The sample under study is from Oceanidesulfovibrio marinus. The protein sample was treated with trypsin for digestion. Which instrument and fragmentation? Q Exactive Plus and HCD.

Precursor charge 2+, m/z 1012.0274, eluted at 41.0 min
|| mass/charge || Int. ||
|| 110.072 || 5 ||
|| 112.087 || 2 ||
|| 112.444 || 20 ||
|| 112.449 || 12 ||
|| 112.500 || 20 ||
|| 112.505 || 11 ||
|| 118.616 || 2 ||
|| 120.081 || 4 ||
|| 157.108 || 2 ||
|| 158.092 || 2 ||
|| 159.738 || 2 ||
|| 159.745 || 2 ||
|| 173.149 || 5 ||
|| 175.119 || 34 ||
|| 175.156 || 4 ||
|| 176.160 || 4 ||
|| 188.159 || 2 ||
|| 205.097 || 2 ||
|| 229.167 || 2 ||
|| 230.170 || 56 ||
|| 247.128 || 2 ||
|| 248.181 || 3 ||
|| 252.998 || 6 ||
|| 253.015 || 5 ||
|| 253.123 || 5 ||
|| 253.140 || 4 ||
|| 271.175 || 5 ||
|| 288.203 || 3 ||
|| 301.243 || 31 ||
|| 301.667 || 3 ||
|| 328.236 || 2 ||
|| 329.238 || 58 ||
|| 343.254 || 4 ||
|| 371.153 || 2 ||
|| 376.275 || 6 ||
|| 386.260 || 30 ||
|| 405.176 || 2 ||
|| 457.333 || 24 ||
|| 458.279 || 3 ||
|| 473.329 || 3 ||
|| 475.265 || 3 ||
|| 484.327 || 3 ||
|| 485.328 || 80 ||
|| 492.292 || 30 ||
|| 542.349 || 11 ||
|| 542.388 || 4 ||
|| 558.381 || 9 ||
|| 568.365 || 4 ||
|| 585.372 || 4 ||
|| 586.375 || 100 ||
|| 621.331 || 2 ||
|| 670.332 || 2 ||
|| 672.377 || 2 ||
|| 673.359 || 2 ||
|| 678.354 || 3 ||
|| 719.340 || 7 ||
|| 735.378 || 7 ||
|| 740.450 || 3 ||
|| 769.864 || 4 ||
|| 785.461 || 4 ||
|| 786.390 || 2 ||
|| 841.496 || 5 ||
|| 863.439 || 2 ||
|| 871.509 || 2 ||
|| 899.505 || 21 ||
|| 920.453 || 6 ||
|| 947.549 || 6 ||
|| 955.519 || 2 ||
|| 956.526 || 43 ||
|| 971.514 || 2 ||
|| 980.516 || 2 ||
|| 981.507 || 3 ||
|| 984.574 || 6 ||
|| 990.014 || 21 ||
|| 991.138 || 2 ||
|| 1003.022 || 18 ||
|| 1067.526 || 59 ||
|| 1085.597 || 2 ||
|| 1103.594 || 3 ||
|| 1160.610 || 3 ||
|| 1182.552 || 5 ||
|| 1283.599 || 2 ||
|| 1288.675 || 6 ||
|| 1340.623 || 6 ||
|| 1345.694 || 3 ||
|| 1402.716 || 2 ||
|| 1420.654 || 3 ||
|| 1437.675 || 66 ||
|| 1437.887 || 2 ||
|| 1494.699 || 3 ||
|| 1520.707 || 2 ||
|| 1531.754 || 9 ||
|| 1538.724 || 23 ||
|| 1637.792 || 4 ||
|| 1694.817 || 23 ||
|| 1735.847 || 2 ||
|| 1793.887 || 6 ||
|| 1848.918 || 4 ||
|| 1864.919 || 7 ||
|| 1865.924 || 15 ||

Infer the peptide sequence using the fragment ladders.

The neutral mass of the precursor (m/z 1012.0274, 2+) is 2022.040 Da.

In the y series, reading runs from the C-terminus and begins at water plus a proton (19.018):
y1 175.119: +156.101 = R
y2 288.203: +113.084 = L/I
y4 492.292: +204.089 = a gap (could be F + G, in either order)
y5 621.331: +129.039 = E
y6 678.354: +57.023 = G
y7 735.378: +57.024 = G
y8 863.439: +128.061 = Q
y9 920.453: +57.014 = G
y10 1067.526: +147.073 = F
y11 1182.552: +115.026 = D
y12 1283.599: +101.047 = T
y13 1340.623: +57.024 = G
y14 1437.675: +97.052 = P
y15 1538.724: +101.049 = T
y16 1637.792: +99.068 = V
y17 1694.817: +57.025 = G
How far from the last y ion to MH+? 328.23 = V with the terminal +229.16

b fragments, read from the N-terminus, starting with one proton (1.007):
b1 329.238: +328.231 = V with the terminal +229.16
b2 386.260: +57.022 = G
b3 485.328: +99.068 = V
b4 586.375: +101.047 = T
b6 740.450: +154.075 = a gap (could be G + P, in either order)
b7 841.496: +101.046 = T
b8 956.526: +115.030 = D
b9 1103.594: +147.068 = F
b10 1160.610: +57.016 = G
b11 1288.675: +128.065 = Q
b12 1345.694: +57.019 = G
b13 1402.716: +57.022 = G
b14 1531.754: +129.038 = E
b16 1735.847: +204.093 = a gap (could be F + G, in either order)
b17 1848.918: +113.071 = L/I
Difference between MH+ less water and the last b ion: 156.12 = R

So far the sequence reads [TMT6plex]-VGVTPGTDFGQGGE{204.093}LR, with masses in place of the unread parts. L is written for L/I.

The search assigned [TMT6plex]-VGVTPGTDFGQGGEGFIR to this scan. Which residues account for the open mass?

- GF: calculated 204.090, observed 204.093
The whole peptide comes to 2022.037 Da, against 2022.040 measured.

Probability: 0.99
Identified fragments:
imm R-NH3	112.087
imm F	120.081
y1-H2O	157.108
y1-NH3	158.092
y1	175.119
int. FG	205.097
whole tag	230.170
y2-NH3	271.175
y2	288.203
a1	301.243
b1	329.238
int. PGTD	371.153
b2	386.260
a3	457.333
y4-NH3	475.265
b3	485.328
y4	492.292
a4	558.381
b4-H2O	568.365
b4	586.375
y5	621.331
y6	678.354
y14 2+	719.340
y7	735.378
b6	740.450
y15 2+	769.864
b7	841.496
y8	863.439
y9	920.453
b8	956.526
prec-H2O 2+	1003.022
y10	1067.526
b9	1103.594
b10	1160.610
y11	1182.552
y12	1283.599
b11	1288.675
y13	1340.623
b12	1345.694
b13	1402.716
y14-NH3	1420.654
y14	1437.675
y15-H2O	1520.707
b14	1531.754
y15	1538.724
y16	1637.792
y17	1694.817
b16	1735.847
b17	1848.918